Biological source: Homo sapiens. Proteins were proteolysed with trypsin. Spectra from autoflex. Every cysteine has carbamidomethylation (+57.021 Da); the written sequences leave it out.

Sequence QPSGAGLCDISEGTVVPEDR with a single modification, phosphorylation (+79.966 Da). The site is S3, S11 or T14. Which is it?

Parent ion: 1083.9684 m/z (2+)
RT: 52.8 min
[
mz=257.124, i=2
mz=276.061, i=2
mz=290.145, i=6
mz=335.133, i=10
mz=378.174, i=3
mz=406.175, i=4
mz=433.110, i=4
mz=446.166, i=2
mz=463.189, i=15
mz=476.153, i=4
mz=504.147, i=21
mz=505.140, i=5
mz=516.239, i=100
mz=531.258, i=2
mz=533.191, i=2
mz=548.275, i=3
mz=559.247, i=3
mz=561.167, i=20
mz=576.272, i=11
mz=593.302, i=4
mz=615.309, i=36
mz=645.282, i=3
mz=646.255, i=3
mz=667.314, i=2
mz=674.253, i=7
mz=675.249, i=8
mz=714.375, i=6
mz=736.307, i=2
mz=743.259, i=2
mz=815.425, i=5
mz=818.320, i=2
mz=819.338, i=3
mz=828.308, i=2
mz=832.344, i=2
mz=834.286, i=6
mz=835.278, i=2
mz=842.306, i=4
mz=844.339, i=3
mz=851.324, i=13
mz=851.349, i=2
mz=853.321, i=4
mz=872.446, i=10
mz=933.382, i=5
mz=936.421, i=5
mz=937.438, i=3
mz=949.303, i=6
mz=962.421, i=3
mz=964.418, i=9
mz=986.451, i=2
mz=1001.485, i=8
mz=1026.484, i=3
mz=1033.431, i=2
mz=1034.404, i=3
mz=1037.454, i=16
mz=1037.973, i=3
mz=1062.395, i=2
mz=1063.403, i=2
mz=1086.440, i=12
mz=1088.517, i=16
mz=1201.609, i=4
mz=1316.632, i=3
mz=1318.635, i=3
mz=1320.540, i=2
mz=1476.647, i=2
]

Putting the modification on S3 matches y10 at 1088.517, y11 at 1201.609 and y12 at 1316.632; putting it on S11 does not. There is a fit between y8 at 872.446, y9 at 1001.485 and y10 at 1088.517 and S3, and none between y8 at 872.446, y9 at 1001.485 and y10 at 1088.517 and T14. S3 carries the modification: QPS[Phospho]GAGLCDISEGTVVPEDR.

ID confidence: firm, 99%
Ions assigned: y2 +DR 290.145, y4 +PE 516.239, y5 +V 615.309, y6 +V 714.375, y7 +T 815.425, y8 +G 872.446, y9 +E 1001.485, y10 +S 1088.517, y11 +I 1201.609, y12 +D 1316.632, y13 +C 1476.647, y18-18^2 962.421, b4-17 433.110, b5-17 504.147, b6-17 561.167, b7-98 593.302, b7-17 674.253, b8-17 834.286, b9-17 949.303, b10-17 1062.395, internal GLCD 446.166, b10-17 13C 1063.403